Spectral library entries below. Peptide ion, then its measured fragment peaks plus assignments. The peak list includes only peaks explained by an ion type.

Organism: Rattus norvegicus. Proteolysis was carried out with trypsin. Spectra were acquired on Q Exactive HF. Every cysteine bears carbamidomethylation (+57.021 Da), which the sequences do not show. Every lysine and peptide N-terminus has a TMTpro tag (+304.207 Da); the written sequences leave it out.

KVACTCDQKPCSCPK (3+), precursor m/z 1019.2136
  305.214,166 whole tag
  451.320,48 y(1)
  526.763,28 y(6)^2+
  548.372,472 y(2)
  708.403,86 y(3)
  737.516,180 b(1)
  795.436,111 y(4)
  808.590,29 a(2)
  836.584,146 b(2)
  864.455,35 y(9)^2+
  907.620,90 b(3)
  955.466,56 y(5)
  1052.518,1000 y(6)
  1110.530,57 y(13)^2+
  1328.728,28 b(6)
  1443.757,576 b(7)
  1484.822,174 y(7)
  1571.813,124 b(8)
  1594.854,102 y(8)-H2O
  1612.877,306 y(8)
  2149.019,29 y(12)
Estimated confidence: secure, 99%

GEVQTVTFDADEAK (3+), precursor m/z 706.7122
  120.081,440 F immonium
  159.076,41 int. DA-CO
  173.128,70 int. TV-CO
  183.113,35 int. TV-H2O
  187.071,54 int. DA
  201.123,80 int. TV
  221.128,114 int. TF-CO
  245.077,49 int. DE
  249.123,77 int. TF
  263.103,74 int. FD
  284.161,90 int. TVT-H2O
  302.172,43 int. TVT
  305.215,191 whole tag
  362.236,34 b(1)
  364.150,120 int. TFD
  449.166,39 int. FDAD
  451.320,1000 y(1)
  491.279,386 b(2)
  522.357,631 y(2)
  562.352,55 a(3)
  590.347,613 b(3)
  633.390,127 y(3)-H2O
  651.399,216 y(3)
  690.414,61 a(4)
  718.406,707 b(4)
  749.406,45 y(4)-NH3
  766.427,312 y(4)
  791.454,35 a(5)
  801.442,680 b(5)-H2O
  819.453,607 b(5)
  890.529,48 a(6)
  900.512,234 b(6)-H2O
  918.521,259 b(6)
  952.490,171 y(6)
  1001.560,159 b(7)-H2O
  1019.569,249 b(7)
  1099.561,78 y(7)
  1200.605,86 y(8)
Estimated confidence: secure, 99%

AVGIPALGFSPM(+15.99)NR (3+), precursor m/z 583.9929
  120.081,246 F immonium
  175.119,108 y(1)
  282.181,54 int. IPA
  305.214,138 whole tag
  339.203,40 int. GIPA
  348.257,80 a(1)
  376.252,170 b(1)
  469.252,107 y(4)-CH4SO
  475.320,162 b(2)
  532.342,958 b(3)
  533.250,60 y(4)
  556.284,121 y(5)-CH4SO
  617.431,229 a(4)
  620.282,47 y(5)
  645.426,1000 b(4)
  703.352,52 y(6)-CH4SO
  760.374,213 y(7)-CH4SO
  813.515,86 b(6)
  824.372,78 y(7)
  873.456,66 y(8)-CH4SO
  944.493,31 y(9)-CH4SO
Estimated confidence: secure, 99%

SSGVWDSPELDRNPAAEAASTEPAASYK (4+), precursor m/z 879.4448
  115.086,17 int. AA-CO
  136.076,29 Y immonium
  141.102,93 int. PA-CO
  143.081,23 int. AA
  159.092,66 W immonium
  169.097,140 int. PA
  201.087,45 int. AE
  212.103,17 int. NP
  227.102,23 int. PE
  240.134,84 int. PAA
  272.124,29 int. AAE
  282.108,18 int. DSP-H2O
  300.119,22 int. DSP
  302.114,55 int. WD
  305.214,37 whole tag
  327.166,36 int. PAAS
  369.176,27 int. PAAE
  392.246,31 b(1)
  451.320,307 y(1)
  536.300,39 b(3)
  607.374,29 a(4)
  614.383,280 y(2)
  635.368,297 b(4)
  683.406,19 y(3)-H2O
  701.415,426 y(3)
  725.357,28 int. PELDRN
  754.442,25 y(4)-H2O
  772.452,273 y(4)
  821.448,106 b(5)
  843.489,116 y(5)
  865.424,56 b(13)-H2O^2+
  922.532,71 y(6)-H2O
  936.474,319 b(6)
  940.542,1000 y(6)
  1005.497,36 b(7)-H2O
  1023.507,252 b(7)
  1069.588,45 y(7)
  1170.632,18 y(8)
  1249.598,48 b(9)
  1477.711,43 b(11)
  1633.813,102 b(12)
  1719.860,46 a(13)
  1747.856,789 b(13)
  1844.908,90 b(14)
  1887.952,57 a(15)
  1897.930,67 b(15)-H2O
  1915.946,508 b(15)
  1958.982,41 a(16)
  1968.967,58 b(16)-H2O
  1986.984,539 b(16)
  2088.031,56 a(17)
  2098.007,75 b(17)-H2O
  2116.026,683 b(17)
  2159.068,45 a(18)
  2170.051,22 b(18)-NH3
  2187.062,519 b(18)
  2230.104,36 a(19)
  2240.085,24 b(19)-H2O
  2258.101,359 b(19)
  2317.131,29 a(20)
  2327.120,150 b(20)-H2O
  2345.133,133 b(20)
  2418.184,31 a(21)
  2428.169,136 b(21)-H2O
  2446.180,70 b(21)
  2547.229,88 a(22)
  2557.213,123 b(22)-H2O
  2575.223,348 b(22)
Estimated confidence: secure, 99%